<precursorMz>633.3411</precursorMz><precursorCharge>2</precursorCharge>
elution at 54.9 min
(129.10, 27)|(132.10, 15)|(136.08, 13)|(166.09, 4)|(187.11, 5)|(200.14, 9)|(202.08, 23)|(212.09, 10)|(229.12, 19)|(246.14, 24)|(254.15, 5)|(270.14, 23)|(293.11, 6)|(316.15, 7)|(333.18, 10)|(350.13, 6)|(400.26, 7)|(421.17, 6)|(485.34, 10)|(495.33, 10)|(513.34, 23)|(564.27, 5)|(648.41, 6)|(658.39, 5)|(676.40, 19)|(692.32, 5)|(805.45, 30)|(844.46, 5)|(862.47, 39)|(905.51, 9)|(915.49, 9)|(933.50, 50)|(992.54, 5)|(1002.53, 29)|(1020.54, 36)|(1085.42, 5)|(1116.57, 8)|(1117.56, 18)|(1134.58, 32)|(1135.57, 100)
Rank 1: KIGTIYEGASNI (firm)
Modified residues: none | Formula: C56H92N14O19 | Monoisotopic mass: 1264.6663 Da | Mass error: +1.1 ppm | Intensity explained: 71% | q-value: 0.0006 | Protein's organism: Homo sapiens | Measured neutral mass: 1264.668 Da | Residues the ladder does not order: K1-T4
Peak annotations:
(129.10, 27) unknown|(132.10, 15) y1|(136.08, 13) imm. Y|(166.09, 4) unknown|(187.11, 5) unknown|(200.14, 9) unknown|(202.08, 23) internal-SN|(212.09, 10) unknown|(229.12, 19) y2-NH3|(246.14, 24) y2|(254.15, 5) unknown|(270.14, 23) unknown|(293.11, 6) internal-YE|(316.15, 7) y3-NH3|(333.18, 10) y3|(350.13, 6) internal-YEG|(400.26, 7) b4|(421.17, 6) internal-YEGA|(485.34, 10) a5|(495.33, 10) b5-H2O|(513.34, 23) b5|(564.27, 5) unknown|(648.41, 6) a6|(658.39, 5) b6-H2O|(676.40, 19) b6|(692.32, 5) unknown|(805.45, 30) b7|(844.46, 5) b8-H2O|(862.47, 39) b8|(905.51, 9) a9|(915.49, 9) b9-H2O|(933.50, 50) b9|(992.54, 5) a10|(1002.53, 29) b10-H2O|(1020.54, 36) b10|(1085.42, 5) unknown|(1116.57, 8) b11-H2O|(1117.56, 18) b11-NH3|(1134.58, 32) b11|(1135.57, 100) unknown

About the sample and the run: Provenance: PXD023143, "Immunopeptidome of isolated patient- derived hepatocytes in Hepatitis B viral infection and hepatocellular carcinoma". Sample origin: Homo sapiens. Sample conditions: extract: HLA-I bound peptides (immunoprecipitation). A protease was not used on the sample before the peptides were measured. Recorded with HCD fragmentation (instrument: Orbitrap Fusion Lumos).